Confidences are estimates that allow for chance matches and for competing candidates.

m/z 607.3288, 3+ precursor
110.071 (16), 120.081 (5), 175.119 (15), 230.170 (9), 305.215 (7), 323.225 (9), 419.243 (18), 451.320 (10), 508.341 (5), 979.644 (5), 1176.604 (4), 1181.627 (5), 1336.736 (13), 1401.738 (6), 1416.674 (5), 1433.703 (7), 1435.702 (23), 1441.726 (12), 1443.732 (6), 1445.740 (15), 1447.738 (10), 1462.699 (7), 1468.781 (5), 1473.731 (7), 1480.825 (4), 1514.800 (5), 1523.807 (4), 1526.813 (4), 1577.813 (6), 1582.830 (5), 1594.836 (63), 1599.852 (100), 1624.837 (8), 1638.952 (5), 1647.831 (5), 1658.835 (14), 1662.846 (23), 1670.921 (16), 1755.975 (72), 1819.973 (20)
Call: [TMTpro]-LK[TMTpro]EC[Carbamidomethyl]M[Oxidation]DMLR (90%)
Modified residues: a TMTpro tag on the N-terminus, a TMTpro tag on K2, carbamidomethylation on C4 and oxidation on M5
Precursor error: -0.3 ppm
Bond coverage: 3 of 8
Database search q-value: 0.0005
Organism: Rattus norvegicus
Precursor neutral mass: 1818.965 Da
Order taken from the database: L1-E3, C4-D6, M7-L8
Labelled peaks:
110.071 16 ?
120.081 5 ?
175.119 15 y1
230.170 9 ?
305.215 7 cleaved tag
323.225 9 ?
419.243 18 y3
451.320 10 ?
508.341 5 ?
979.644 5 b3
1176.604 4 ?
1181.627 5 ?
1336.736 13 ?
1401.738 6 b6
1416.674 5 ?
1433.703 7 ?
1435.702 23 ?
1441.726 12 ?
1443.732 6 ?
1445.740 15 ?
1447.738 10 ?
1462.699 7 ?
1468.781 5 b7-CH4SO
1473.731 7 ?
1480.825 4 ?
1514.800 5 ?
1523.807 4 ?
1526.813 4 ?
1577.813 6 ?
1582.830 5 ?
1594.836 63 ?
1599.852 100 ?
1624.837 8 ?
1638.952 5 ?
1647.831 5 ?
1658.835 14 ?
1662.846 23 ?
1670.921 16 ?
1755.975 72 ?
1819.973 20 precursor

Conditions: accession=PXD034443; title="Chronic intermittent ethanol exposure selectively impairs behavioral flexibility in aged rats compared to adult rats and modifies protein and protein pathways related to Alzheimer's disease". Sampled organism(s): Rattus norvegicus. Recorded for this sample: material: hippocampus; time: young adult (8 weeks old at start); tmt mix: ethanol gavage and water gavage rats; fraction: 11. The digestion used trypsin. Instrument used: Q Exactive HF.